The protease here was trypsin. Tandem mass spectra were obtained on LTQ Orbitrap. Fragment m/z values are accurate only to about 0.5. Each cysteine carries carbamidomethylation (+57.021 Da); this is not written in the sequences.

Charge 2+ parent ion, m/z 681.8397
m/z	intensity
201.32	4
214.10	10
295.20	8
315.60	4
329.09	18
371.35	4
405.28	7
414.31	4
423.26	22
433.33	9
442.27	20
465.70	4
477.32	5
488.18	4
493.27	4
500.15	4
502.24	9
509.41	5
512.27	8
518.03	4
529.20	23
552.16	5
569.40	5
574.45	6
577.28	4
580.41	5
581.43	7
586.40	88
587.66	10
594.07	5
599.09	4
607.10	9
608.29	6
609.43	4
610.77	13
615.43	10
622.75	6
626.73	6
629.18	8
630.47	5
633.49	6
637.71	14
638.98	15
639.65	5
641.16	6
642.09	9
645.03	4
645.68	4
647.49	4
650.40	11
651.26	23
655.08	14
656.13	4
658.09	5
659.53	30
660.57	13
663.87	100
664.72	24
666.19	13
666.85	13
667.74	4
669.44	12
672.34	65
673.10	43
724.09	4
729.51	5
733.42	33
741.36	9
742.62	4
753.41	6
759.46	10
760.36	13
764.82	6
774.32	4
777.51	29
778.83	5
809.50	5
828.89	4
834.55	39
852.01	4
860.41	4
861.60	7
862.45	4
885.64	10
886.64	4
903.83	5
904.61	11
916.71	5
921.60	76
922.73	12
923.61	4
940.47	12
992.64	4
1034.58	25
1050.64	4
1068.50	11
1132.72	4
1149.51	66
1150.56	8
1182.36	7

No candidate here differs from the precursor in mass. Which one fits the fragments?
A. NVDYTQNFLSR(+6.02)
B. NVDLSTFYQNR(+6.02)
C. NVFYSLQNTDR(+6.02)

Answer B: NVDLSTFYQNR(+6.02).

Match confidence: firm
Assigned peaks: 214.10 [b2+] | 295.20 [y2+] | 329.09 [b3+] | 405.28 [y3-H2O+] | 414.31 [a4+] | 423.26 [y3+] | 442.27 [b4+] | 512.27 [b5-NH3+] | 529.20 [b5+] | 569.40 [y4-NH3+] | 586.40 [y4+] | 630.47 [b6+] | 672.34 [precursor-H2O++] | 733.42 [y5+] | 759.46 [b7-H2O+] | 760.36 [b7-NH3+] | 777.51 [b7+] | 834.55 [y6+] | 921.60 [y7+] | 922.73 [y7+ M+1] | 940.47 [b8+] | 1034.58 [y8+] | 1050.64 [b9-H2O+] | 1068.50 [b9+] | 1149.51 [y9+] | 1150.56 [y9+ M+1]